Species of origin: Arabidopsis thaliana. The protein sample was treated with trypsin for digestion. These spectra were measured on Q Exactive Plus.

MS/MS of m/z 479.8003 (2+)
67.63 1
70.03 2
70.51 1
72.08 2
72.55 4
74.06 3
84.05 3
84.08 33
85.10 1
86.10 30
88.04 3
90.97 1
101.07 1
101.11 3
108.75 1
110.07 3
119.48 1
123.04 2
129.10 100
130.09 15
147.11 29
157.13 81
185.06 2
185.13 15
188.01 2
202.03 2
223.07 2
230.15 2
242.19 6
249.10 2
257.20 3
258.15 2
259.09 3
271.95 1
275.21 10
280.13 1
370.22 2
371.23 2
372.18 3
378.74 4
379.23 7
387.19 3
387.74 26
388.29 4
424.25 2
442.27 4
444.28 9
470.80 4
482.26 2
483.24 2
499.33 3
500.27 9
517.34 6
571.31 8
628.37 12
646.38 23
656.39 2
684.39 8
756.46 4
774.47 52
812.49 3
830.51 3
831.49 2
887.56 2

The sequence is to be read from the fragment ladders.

Taking the precursor at m/z 479.8003 with its charge of 2+, we get a neutral mass of 957.586 Da.

y series, reading in from the C-terminus, initial value water plus a proton (19.018):
y1 147.11: +128.09 = K
y2 275.21: +128.10 = K
y3 388.29: +113.08 = L/I
y4 517.34: +129.05 = E
y5 646.38: +129.04 = E
y6 774.47: +128.09 = K
y7 887.56: +113.09 = L/I
Spacing between the final y ion and MH+: 71.03 = A

Beginning at a proton (1.007), read the b ions from the N-terminus:
b2 185.13: +184.12 = tentatively A + L/I, order unknown
b4 442.27: +257.14 = tentatively E + K, or R + T, order unknown
b5 571.31: +129.04 = E
b6 684.39: +113.08 = L/I
b7 812.49: +128.10 = K
Final b -> MH+ less water: 128.09 = K

Matched peptide: AIKEEIKK. Calculated mass: 957.586 Da. Telling L from I takes more than these masses.

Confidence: very strong
Matched peaks:
- 147.11: y(1)
- 275.21: y(2)
- 388.29: y(3)
- 517.34: y(4)
- 646.38: y(5)
- 774.47: y(6)
- 387.74: y(6)^2+
- 887.56: y(7)
- 444.28: y(7)^2+
- 185.13: b(2)
- 442.27: b(4)
- 571.31: b(5)
- 684.39: b(6)
- 812.49: b(7)
- 129.10: y(1)-H2O
- 130.09: y(1)-NH3
- 257.20: y(2)-H2O
- 499.33: y(4)-H2O
- 628.37: y(5)-H2O
- 756.46: y(6)-H2O
- 378.74: y(6)-H2O^2+
- 379.23: y(6)-NH3^2+
- 424.25: b(4)-H2O
- 157.13: a(2)
- 470.80: precursor-H2O^2+
- 230.15: int. KE-CO
- 242.19: int. IK
- 258.15: int. KE
- 259.09: int. EE
- 371.23: int. IKE
- 372.18: int. EEI
- 387.19: int. KEE
- 500.27: int. IKEE
- 84.05: Imm-E-H2O
- 84.08: Imm-K-NH3
- 86.10: Imm-L/I
- 101.11: Imm-K